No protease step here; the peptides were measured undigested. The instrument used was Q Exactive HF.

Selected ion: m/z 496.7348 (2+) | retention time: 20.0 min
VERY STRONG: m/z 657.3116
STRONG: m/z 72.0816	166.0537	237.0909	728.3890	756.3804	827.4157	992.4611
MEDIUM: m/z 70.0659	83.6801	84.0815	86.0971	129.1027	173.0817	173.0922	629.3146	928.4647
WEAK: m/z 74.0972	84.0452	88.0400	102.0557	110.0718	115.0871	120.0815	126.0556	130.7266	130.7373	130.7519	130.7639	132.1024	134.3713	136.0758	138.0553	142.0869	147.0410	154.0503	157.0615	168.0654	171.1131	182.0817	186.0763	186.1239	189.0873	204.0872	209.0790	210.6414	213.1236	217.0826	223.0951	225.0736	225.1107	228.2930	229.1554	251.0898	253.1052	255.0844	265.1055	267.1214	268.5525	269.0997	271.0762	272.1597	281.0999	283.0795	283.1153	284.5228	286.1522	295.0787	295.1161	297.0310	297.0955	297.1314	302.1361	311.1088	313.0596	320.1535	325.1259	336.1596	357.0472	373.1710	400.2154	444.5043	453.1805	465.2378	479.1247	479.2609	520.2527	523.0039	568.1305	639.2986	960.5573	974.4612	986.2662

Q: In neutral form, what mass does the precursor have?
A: Evaluating 2 × (m/z − 1.00728) gives 991.455 Da.

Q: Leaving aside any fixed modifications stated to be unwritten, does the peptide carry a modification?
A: Yep: oxidation on M8.

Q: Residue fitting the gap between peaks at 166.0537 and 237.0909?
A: Taking the difference yields 71.0372, in agreement with alanine (A), residue mass 71.0371.

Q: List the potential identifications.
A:
1) ERFSHVAM(ox), probability 98%

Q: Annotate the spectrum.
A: 166.0537 is y1 +M(ox), 237.0909 is y2 +A, 336.1596 is y3 +V, 286.1522 is b2 +ER, 520.2527 is b4 +FS, 657.3116 is b5 +H, 756.3804 is b6 +V, 827.4157 is b7 +A, 173.0922 is y2-CH4SO, 272.1597 is y3-CH4SO, 639.2986 is b5-H2O, 320.1535 is b5-H2O++, 102.0557 is a1, 629.3146 is a5, 728.3890 is a6, 992.4611 is precursor, 171.1131 is internal VA, 72.0816 is immonium V, 84.0452 is immonium E-H2O, 110.0718 is immonium H, 120.0815 is immonium F

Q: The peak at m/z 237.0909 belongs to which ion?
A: m/z 237.0909 represents y2, namely the last 2 residues (AM), charge 1+.

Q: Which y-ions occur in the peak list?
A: y1, y2 and y3.

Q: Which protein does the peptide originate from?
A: CCR4-NOT transcription complex subunit 9 (CNOT9, Q92600), residues 204 to 211.